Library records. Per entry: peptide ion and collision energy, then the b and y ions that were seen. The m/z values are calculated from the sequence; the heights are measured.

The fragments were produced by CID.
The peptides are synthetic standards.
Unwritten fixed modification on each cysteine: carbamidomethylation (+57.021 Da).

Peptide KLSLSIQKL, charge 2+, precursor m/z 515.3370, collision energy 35
242.1863	120	b2
260.1969	230	y2
329.2183	70	b3
385.7422	40	b7 2+
388.2554	70	y3
394.7475	10	y7 2+
442.3024	220	b4
449.7896	270	b8 2+
451.2895	50	y8 2+
501.3395	190	y4
529.3344	70	b5
588.3715	200	y5
642.4185	320	b6
701.4556	110	y6
770.4771	999	b7
788.4876	799	y7
898.5720	160	b8
901.5717	569	y8

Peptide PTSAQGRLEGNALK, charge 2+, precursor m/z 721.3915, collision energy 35
260.1969	143	y2
286.1397	57	b3
331.2340	143	y3
357.1768	143	b4
406.2247	57	b8 2+
445.2769	57	y4
450.7667	57	y8 2+
470.7460	171	b9 2+
485.2354	143	b5
499.2567	29	b10 2+
502.2984	599	y5
543.3067	86	y10 2+
556.2782	342	b11 2+
578.8253	143	y11 2+
591.7968	999	b12 2+
622.3413	599	y12 2+
631.3409	228	y6
648.3387	400	b13 2+
672.8651	314	y13 2+
698.3580	457	b7
744.4250	143	y7
811.4421	257	b8
900.5261	29	y8
940.4847	828	b9
957.5476	257	y9
997.5061	86	b10
1085.6062	143	y10
1111.5491	285	b11
1156.6433	114	y11
1182.5862	285	b12
1243.6753	171	y12
1295.6703	657	b13

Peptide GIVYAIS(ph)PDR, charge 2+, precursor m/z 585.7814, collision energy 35
175.1190	50	y1
270.1812	80	b3
290.1459	20	y2
334.1442	20	y5 2+
369.6628	60	y6 2+
387.1987	170	y3
433.2445	50	b4
451.1944	100	y7 2+
500.7286	290	y8 2+
504.2816	190	b5
554.1970	669	y4
557.2706	999	y9 2+
617.3657	160	b6
667.2811	150	y5
738.3182	160	y6
784.3641	50	b7
901.3815	180	y7
996.4438	50	b9
1000.4500	40	y8

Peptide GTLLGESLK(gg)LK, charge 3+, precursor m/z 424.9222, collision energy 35
130.6021	20	y2 2+
147.1128	30	y1
159.0764	100	b2
251.6710	20	y3 2+
260.1969	130	y2
272.1605	70	b3
308.2130	40	y4 2+
351.7291	110	y5 2+
385.2445	210	b4
416.2504	40	y6 2+
444.7611	629	y7 2+
501.3031	809	y8 2+
502.3347	260	y3
507.2849	20	b9 2+
557.8452	999	y9 2+
563.8270	20	b10 2+
571.3086	80	b6
615.4188	30	y4
658.3406	10	b7
702.4509	70	y5
888.5149	20	y7

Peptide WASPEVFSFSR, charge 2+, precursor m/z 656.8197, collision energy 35
258.1237	210	b2
262.1510	30	y2
345.1557	420	b3
409.2194	50	y3
436.2191	10	y7 2+
442.2085	10	b4
484.7455	140	y8 2+
496.2514	190	y4
528.2615	669	y9 2+
563.7800	50	y10 2+
571.2511	60	b5
643.3198	390	y5
670.3195	70	b6
742.3882	180	y6
817.3879	80	b7
871.4308	60	y7
904.4199	20	b8
968.4836	999	y8
1051.4884	10	b9
1055.5156	739	y9
1126.5527	70	y10

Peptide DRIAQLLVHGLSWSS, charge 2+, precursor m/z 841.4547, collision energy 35
272.1353	10	b2
379.1612	30	y3
387.1825	20	y7 2+
456.2565	40	b4
466.1932	20	y4
523.8089	160	b9 2+
552.3196	490	b10 2+
579.2773	20	y5
584.3151	60	b5
608.8617	400	b11 2+
636.2988	80	y6
649.3486	20	y12 2+
652.3777	420	b12 2+
697.3992	170	b6
705.8906	40	y13 2+
745.4174	230	b13 2+
773.3577	819	y7
783.9412	500	y14 2+
788.9333	430	b14 2+
810.4832	470	b7
872.4261	210	y8
909.5516	999	b8
985.5101	110	y9
1046.6106	689	b9
1098.5942	60	y10
1103.6320	100	b10
1216.7161	180	b11
1226.6528	20	y11
1297.6899	30	y12
1303.7480	30	b12
1410.7739	30	y13